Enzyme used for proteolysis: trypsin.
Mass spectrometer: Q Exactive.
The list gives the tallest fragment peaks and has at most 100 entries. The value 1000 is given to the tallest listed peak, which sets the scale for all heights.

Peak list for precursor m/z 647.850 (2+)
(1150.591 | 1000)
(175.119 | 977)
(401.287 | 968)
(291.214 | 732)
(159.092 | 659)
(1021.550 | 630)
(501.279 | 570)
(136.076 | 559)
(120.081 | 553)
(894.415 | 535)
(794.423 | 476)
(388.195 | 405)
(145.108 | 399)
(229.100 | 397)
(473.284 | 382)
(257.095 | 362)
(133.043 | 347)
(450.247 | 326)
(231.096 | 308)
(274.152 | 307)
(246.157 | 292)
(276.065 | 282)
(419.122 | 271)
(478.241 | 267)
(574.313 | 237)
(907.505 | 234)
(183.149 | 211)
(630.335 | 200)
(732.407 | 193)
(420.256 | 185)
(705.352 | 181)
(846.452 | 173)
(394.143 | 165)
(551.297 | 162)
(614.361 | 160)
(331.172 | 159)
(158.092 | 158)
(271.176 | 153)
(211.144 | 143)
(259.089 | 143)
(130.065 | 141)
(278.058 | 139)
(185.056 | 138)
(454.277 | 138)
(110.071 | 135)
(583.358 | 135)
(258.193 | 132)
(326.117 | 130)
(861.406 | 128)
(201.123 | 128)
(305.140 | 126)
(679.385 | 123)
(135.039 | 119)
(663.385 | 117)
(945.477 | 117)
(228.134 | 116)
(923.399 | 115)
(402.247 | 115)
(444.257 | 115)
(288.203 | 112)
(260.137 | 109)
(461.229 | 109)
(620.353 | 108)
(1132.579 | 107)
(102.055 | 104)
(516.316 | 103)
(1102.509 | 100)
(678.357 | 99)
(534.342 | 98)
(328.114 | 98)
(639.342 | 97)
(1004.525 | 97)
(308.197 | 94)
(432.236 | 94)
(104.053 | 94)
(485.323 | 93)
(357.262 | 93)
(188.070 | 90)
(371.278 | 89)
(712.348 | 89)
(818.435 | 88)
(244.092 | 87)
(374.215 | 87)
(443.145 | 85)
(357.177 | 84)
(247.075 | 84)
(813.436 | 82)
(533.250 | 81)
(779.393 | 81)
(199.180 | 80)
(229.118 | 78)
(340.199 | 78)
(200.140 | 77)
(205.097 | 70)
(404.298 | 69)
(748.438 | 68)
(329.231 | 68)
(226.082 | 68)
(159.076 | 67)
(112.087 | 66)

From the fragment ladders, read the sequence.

For precursor m/z 647.850 and charge 2+: neutral mass 1293.685 Da.

y series | from C-terminus | start H2O + H+ (19.018):
y1 175.119: +156.101 = R
y2 288.203: +113.084 = L/I
y3 401.287: +113.084 = L/I
y4 516.316: +115.029 = D
y6 794.423: +278.107 = a gap (could be D + Y, or F + M, in either order)
y7 907.505: +113.082 = L/I
y8 1021.550: +114.045 = N
From the final y ion to the whole peptide (MH+): 273.14 = E with the terminal +144.10

Here is the b series, read from the N-terminus and starting from a proton (1.007):
b1 274.152: +273.145 = E with the terminal +144.10
b2 388.195: +114.043 = N
b3 501.279: +113.084 = L/I
b5 779.393: +278.114 = a gap (could be F + M, in either order)
b6 894.415: +115.022 = D
(MH+ - H2O) less the final b ion: 382.27 = an unread stretch

Putting the steps together: [iTRAQ4plex]-ENL[278.114]DLLR. This is not a full sequence. L is written for L/I.

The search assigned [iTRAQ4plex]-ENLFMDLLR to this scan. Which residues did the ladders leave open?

- FM: calculated 278.109, observed 278.114
The whole peptide comes to 1293.687 Da, against 1293.685 measured.

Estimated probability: 99%
Peak assignments: E immonium 102.055, M immonium 104.053, R-NH3 immonium 112.087, F immonium 120.081, tag ion 145.108, y1-NH3 158.092, y1 175.119, a1 246.157, y2-NH3 271.176, b1 274.152, y2 288.203, b2 388.195, int. FMD 394.143, y3 401.287, a3 473.284, b3 501.279, y4 516.316, b4-H2O 630.335, parent-NH3²⁺ 639.342, b5 779.393, y6 794.423, b6 894.415, y7 907.505, y8-NH3 1004.525, y8 1021.550